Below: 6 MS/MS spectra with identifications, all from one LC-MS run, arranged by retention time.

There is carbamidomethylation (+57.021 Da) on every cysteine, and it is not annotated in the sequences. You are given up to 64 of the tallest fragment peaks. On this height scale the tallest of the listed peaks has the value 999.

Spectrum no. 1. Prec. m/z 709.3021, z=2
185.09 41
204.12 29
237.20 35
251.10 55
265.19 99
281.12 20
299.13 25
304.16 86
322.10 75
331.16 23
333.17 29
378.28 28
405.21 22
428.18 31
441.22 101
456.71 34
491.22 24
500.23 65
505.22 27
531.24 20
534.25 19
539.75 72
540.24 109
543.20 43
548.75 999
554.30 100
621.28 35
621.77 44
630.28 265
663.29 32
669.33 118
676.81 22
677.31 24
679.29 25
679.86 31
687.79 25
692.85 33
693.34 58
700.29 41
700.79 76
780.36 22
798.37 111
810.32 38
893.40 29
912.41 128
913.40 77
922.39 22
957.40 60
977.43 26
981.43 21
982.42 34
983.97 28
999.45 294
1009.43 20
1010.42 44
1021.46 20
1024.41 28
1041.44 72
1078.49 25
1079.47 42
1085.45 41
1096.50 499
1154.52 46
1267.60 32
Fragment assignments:
304.16 → y2+
441.22 → y3+
554.30 → y4+
669.33 → y5+
798.37 → y6+
912.41 → y7+
456.71 → y7++
999.45 → y8+
500.23 → y8++
1096.50 → y9+
548.75 → y9++
630.28 → y10++
322.10 → b2+
780.36 → y6-H2O+
981.43 → y8-H2O+
982.42 → y8-NH3+
491.22 → y8-H2O++
1078.49 → y9-H2O+
1079.47 → y9-NH3+
539.75 → y9-H2O++
540.24 → y9-NH3++
621.28 → y10-H2O++
621.77 → y10-NH3++
700.29 → parent-H2O++
700.79 → parent-NH3++
185.09 → internal-PS
281.12 → internal-PSN-H2O
299.13 → internal-PSN
428.18 → internal-PSNE
543.20 → internal-PSNED
Leading candidate: [+43.0058]-DYPSNEDLHER (0.99)
Chemical formula: C58H84N18O24 | Calculated monoisotopic mass: 1416.5906 Da | Precursor mass error: -0.7 ppm | Source protein: Tuberin (TSC2, P49815) | Protein's organism: Homo sapiens | Observed mass: 1416.590 Da

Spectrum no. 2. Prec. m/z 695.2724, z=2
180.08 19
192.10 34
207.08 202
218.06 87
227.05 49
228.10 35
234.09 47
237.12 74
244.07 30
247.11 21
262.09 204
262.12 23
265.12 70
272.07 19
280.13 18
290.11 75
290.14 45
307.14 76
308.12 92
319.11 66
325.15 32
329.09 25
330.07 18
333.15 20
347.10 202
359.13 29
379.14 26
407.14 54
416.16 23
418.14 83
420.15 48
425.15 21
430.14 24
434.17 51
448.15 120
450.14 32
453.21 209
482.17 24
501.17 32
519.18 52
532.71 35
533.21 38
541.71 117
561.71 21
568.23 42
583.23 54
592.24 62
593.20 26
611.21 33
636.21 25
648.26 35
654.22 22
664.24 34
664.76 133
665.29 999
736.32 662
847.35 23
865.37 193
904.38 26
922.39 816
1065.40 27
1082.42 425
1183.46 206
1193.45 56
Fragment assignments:
290.14 → y2+
453.21 → y3+
568.23 → y4+
665.29 → y5+
333.15 → y5++
736.32 → y6+
865.37 → y7+
922.39 → y8+
1082.42 → y9+
541.71 → y9++
1183.46 → y10+
592.24 → y10++
207.08 → b1+
308.12 → b2+
654.22 → b5+
648.26 → y5-NH3+
847.35 → y7-H2O+
904.38 → y8-H2O+
1065.40 → y9-NH3+
532.71 → y9-H2O++
583.23 → y10-H2O++
290.11 → b2-H2O+
450.14 → b3-H2O+
636.21 → b5-H2O+
280.13 → a2+
218.06 → internal-CG
234.09 → internal-TC-CO
244.07 → internal-TC-H2O
262.09 → internal-TC
319.11 → internal-TCG
329.09 → internal-CGE-H2O
347.10 → internal-CGE
418.14 → internal-CGEA
448.15 → internal-TCGE
533.21 → y9-H2O++ 13C
Leading candidate: [+43.0058]-YTCGEAPDYDR (0.99)
Chemical formula: C57H80N16O23S | Calculated monoisotopic mass: 1388.5303 Da | Precursor mass error: -0.0 ppm | Source protein: Glutathione S-transferase Mu 3 (GSTM3, P21266) | Protein's organism: Homo sapiens | Observed mass: 1388.530 Da

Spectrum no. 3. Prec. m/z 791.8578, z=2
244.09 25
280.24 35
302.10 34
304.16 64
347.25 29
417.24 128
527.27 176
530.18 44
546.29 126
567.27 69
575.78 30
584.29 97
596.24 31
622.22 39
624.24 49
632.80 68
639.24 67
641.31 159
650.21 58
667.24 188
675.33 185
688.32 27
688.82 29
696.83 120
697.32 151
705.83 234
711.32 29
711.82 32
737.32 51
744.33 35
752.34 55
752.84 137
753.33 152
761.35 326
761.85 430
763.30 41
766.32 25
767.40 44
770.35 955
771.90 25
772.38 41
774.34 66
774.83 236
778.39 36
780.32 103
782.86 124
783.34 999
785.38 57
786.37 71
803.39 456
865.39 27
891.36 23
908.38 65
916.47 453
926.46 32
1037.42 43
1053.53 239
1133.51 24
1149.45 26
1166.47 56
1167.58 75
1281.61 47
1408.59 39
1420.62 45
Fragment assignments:
304.16 → y2+
417.24 → y3+
546.29 → y4+
675.33 → y5+
803.39 → y6+
916.47 → y7+
1053.53 → y8+
527.27 → y8++
584.29 → y9++
1281.61 → y10+
641.31 → y10++
705.83 → y11++
302.10 → b2+
530.18 → b4+
667.24 → b5+
780.32 → b6+
908.38 → b7+
1037.42 → b8+
1166.47 → b9+
1408.59 → b11+
785.38 → y6-H2O+
575.78 → y9-NH3++
632.80 → y10-NH3++
696.83 → y11-H2O++
697.32 → y11-NH3++
650.21 → b5-NH3+
763.30 → b6-NH3+
891.36 → b7-NH3+
639.24 → a5+
782.86 → parent-H2O++
783.34 → parent-NH3++
244.09 → internal-EN
Leading candidate: [+43.0058]-EENNHLQEELER (0.99)
Chemical formula: C63H99N21O27 | Calculated monoisotopic mass: 1581.7019 Da | Precursor mass error: -0.6 ppm | Source protein: Thyroid receptor-interacting protein 11 (TRIP11, Q15643) | Protein's organism: Homo sapiens | Observed mass: 1581.701 Da

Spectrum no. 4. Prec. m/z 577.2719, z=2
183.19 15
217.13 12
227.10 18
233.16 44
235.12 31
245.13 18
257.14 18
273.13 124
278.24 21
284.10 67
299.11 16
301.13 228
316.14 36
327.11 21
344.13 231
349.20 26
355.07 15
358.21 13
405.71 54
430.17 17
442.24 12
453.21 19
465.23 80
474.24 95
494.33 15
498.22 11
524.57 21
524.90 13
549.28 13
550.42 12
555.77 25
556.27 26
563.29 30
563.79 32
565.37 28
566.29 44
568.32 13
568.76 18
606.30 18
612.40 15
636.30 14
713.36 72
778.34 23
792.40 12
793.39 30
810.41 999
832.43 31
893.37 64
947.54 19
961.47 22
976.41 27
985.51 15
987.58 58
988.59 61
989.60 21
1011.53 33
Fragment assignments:
453.21 → y3+
566.29 → y4+
713.36 → y5+
810.41 → y6+
405.71 → y6++
474.24 → y7++
344.13 → b2+
792.40 → y6-H2O+
793.39 → y6-NH3+
465.23 → y7-H2O++
316.14 → a2+
568.76 → parent-NH3++
217.13 → internal-PF-CO
235.12 → internal-HP
245.13 → internal-PF
358.21 → internal-PFL
636.30 → internal-PFLYD
Leading candidate: [+43.0058]-YHPFLYDR (0.99)
Chemical formula: C55H72N14O14 | Calculated monoisotopic mass: 1152.5352 Da | Precursor mass error: -5.2 ppm | Source protein: Structural maintenance of chromosomes flexible hinge domain-containing protein 1 (SMCHD1, A6NHR9) | Protein's organism: Homo sapiens | Observed mass: 1152.529 Da

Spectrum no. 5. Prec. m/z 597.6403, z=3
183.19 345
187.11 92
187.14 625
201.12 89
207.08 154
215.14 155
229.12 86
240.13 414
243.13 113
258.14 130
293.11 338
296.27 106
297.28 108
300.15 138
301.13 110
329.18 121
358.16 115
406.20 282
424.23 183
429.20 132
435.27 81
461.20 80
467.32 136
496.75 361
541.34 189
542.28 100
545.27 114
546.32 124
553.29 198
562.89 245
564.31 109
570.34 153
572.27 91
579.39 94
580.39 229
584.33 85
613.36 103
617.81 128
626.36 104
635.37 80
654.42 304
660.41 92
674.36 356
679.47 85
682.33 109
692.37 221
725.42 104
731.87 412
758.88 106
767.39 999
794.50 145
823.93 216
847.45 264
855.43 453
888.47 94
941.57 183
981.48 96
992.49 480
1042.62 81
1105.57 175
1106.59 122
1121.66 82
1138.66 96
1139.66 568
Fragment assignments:
435.27 → y3+
564.31 → y4+
692.37 → y5+
855.43 → y6+
992.49 → y7+
496.75 → y7++
1105.57 → y8+
553.29 → y8++
617.81 → y9++
674.36 → y10++
731.87 → y11++
767.39 → y12++
823.93 → y13++
258.14 → b2+
329.18 → b3+
758.88 → y12-NH3++
240.13 → b2-H2O+
300.15 → internal-IAD
358.16 → internal-DLE
429.20 → internal-ADLE
Leading candidate: [+43.0058]-TIADLELHYQEFIR (0.99)
Chemical formula: C81H123N21O25 | Calculated monoisotopic mass: 1789.8999 Da | Precursor mass error: -0.5 ppm | Source protein: Desmoplakin (DSP, P15924) | Protein's organism: Homo sapiens | Observed mass: 1789.899 Da

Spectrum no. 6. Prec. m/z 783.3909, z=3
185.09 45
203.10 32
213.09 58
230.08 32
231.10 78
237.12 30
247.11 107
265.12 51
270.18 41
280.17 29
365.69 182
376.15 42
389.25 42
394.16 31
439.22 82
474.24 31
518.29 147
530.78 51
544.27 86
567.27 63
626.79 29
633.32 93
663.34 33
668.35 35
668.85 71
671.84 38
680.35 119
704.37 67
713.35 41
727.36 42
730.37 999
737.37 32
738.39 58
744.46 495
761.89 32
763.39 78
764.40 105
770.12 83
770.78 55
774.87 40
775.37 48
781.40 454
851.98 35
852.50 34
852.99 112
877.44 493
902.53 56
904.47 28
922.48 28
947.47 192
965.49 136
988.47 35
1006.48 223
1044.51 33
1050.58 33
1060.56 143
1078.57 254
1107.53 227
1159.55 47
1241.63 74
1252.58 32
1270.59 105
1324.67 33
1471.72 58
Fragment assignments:
389.25 → y3+
518.29 → y4+
633.32 → y5+
730.37 → y6+
365.69 → y6++
877.44 → y7+
439.22 → y7++
1006.48 → y8+
1107.53 → y9+
1270.59 → y10+
270.18 → b2+
567.27 → b4+
680.35 → b5+
781.40 → b6+
965.49 → b8+
1078.57 → b9+
1241.63 → b10+
671.84 → b11++
1471.72 → b12+
988.47 → y8-H2O+
1252.58 → y10-H2O+
626.79 → y10-H2O++
763.39 → b6-H2O+
947.47 → b8-H2O+
474.24 → b8-H2O++
1060.56 → b9-H2O+
530.78 → b9-H2O++
1324.67 → b11-H2O+
727.36 → b12-H2O++
1050.58 → a9+
185.09 → internal-PS
203.10 → internal-TE-CO
213.09 → internal-PD
231.10 → internal-TE
237.12 → internal-YT-CO
247.11 → internal-YT-H2O
265.12 → internal-YT
376.15 → internal-YTE-H2O
394.16 → internal-YTE
Leading candidate: [+43.0058]-LLCHLTPSIYTEFPDETLR (0.99)
Chemical formula: C105H162N26O33S | Calculated monoisotopic mass: 2347.1518 Da | Precursor mass error: -0.4 ppm | Source protein: Integrator complex subunit 3 (INTS3, Q68E01) | Protein's organism: Homo sapiens | Observed mass: 2347.151 Da

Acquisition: Sampled organism(s): Homo sapiens. Digestion: trypsin. The fragmentation method was HCD.